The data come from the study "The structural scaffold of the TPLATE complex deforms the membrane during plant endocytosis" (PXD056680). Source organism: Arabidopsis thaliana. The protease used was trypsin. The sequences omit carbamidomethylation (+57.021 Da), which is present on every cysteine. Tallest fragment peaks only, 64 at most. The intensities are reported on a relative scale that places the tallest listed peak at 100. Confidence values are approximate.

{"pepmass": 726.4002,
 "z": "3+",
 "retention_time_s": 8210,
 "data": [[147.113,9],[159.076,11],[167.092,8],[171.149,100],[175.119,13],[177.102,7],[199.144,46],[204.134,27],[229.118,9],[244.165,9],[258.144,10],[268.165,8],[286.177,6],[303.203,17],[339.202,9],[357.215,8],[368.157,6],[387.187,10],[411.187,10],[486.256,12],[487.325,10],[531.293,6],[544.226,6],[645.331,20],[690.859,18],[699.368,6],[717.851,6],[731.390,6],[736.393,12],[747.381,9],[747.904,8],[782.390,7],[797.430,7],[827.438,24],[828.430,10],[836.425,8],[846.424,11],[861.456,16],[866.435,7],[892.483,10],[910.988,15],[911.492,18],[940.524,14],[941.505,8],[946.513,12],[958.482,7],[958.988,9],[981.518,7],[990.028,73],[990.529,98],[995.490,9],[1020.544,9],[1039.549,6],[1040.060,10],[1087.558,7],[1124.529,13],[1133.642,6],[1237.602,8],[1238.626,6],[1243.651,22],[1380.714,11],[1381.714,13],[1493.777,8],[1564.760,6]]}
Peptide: VVSAVEVLHGVQIDEDALVGK, 0.99
Mods: none; Chemical formula: C96H161N25O32; Bonds covered: 15 of 20; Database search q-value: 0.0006; Observed mass: 2176.179 Da
Fragment ions:
171.149: a2
990.529: y19^2 isotope
990.028: y19^2
199.144: b2
204.134: y2
1243.651: y12
911.492: y17^2 isotope
690.859: y13^2
303.203: y3
861.456: y16^2
910.988: y17^2
1381.714: y13 isotope
946.513: y18^2
1380.714: y13
159.076: int. SA
846.424: y8
387.187: int. SAVE
1040.060: y20^2 isotope
258.144: int. VSA
487.325: y5
244.165: y5^2
147.113: y1
339.202: b4-H2O
229.118: int. VE
1493.777: y14
357.215: b4
268.165: b3-H2O
941.505: y9-H2O
1087.558: y10
981.518: y19-NH3^2
1039.549: y20^2
731.390: y7
286.177: b3